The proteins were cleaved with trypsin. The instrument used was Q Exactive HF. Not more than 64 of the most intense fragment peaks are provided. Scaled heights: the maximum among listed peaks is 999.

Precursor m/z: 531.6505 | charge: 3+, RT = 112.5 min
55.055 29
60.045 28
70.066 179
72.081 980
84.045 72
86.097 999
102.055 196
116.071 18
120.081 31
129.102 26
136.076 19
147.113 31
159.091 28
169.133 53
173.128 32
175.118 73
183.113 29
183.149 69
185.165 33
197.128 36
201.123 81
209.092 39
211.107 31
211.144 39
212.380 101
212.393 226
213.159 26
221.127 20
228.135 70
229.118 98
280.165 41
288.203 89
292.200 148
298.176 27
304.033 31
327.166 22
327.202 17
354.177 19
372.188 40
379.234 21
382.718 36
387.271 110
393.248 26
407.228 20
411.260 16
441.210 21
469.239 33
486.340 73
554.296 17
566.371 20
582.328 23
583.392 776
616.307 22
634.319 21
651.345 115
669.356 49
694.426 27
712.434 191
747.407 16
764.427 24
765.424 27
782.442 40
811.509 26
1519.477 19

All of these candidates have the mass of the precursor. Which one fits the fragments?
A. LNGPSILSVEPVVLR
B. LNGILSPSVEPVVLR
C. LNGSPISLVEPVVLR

Chosen: C (LNGSPISLVEPVVLR).

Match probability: 0.99
Explained peaks: Imm-L/I 86.097; Imm-V 72.081; y5 583.392; Imm-E 102.055; y6 712.434; Imm-P 70.066; y5(2+) 292.200; b7-18 651.345; y3 387.271; int(VE) 229.118; y2 288.203; int(IS) 201.123; y4 486.340; y1 175.118; Imm-E-18 84.045; b2 228.135; int(PI-28) 183.149; int(PV-28) 169.133; b7 669.356; int(SPI-18) 280.165; b8 782.442; b4 372.188; int(PI) 211.144; int(PV) 197.128; int(LV-28) 185.165; b5 469.239; int(IS-28) 173.128; b2-17 211.107; int(IS-18) 183.113; Imm-S 60.045; y6-18 694.426; int(SPI) 298.176; y7 811.509; int(LV) 213.159; b8-18 764.427; b6 582.328; y5-17 566.371; b4-18 354.177; int(PISL) 411.260